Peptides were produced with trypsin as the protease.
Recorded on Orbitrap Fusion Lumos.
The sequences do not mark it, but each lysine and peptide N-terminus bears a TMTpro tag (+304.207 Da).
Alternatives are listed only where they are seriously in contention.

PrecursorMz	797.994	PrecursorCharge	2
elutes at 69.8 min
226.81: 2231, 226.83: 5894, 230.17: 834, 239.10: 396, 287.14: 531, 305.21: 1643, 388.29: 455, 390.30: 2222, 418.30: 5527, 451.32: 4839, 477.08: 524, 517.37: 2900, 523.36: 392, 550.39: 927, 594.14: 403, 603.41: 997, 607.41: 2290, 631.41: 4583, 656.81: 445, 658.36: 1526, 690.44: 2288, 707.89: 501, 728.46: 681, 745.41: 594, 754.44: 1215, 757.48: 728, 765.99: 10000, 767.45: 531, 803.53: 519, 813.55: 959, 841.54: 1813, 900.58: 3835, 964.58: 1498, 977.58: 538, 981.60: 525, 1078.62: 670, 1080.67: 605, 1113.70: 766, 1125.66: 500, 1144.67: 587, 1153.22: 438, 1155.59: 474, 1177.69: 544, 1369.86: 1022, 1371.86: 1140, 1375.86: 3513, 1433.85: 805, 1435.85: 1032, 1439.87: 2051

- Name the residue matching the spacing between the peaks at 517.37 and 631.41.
  The gap amounts to 114.04; the matching residue is asparagine (N) at residue mass 114.04.

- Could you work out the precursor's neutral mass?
  The calculation (m/z − 1.00728) × 2 returns 1593.973 Da.

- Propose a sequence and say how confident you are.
  IVNPIM(ox)GVK (very high)

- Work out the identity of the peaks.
  m/z 451.32: y1
m/z 550.39: y2
m/z 607.41: y3
m/z 754.44: y4
m/z 964.58: y6
m/z 1078.62: y7
m/z 1177.69: y8
m/z 418.30: b1
m/z 517.37: b2
m/z 631.41: b3
m/z 728.46: b4
m/z 841.54: b5
m/z 1144.67: b8
m/z 690.44: y4-CH4SO
m/z 803.53: y5-CH4SO
m/z 900.58: y6-CH4SO
m/z 1113.70: y8-CH4SO
m/z 1080.67: b8-CH4SO
m/z 390.30: a1
m/z 603.41: a3
m/z 813.55: a5
m/z 765.99: precursor-CH4SO++
m/z 305.21: intact tag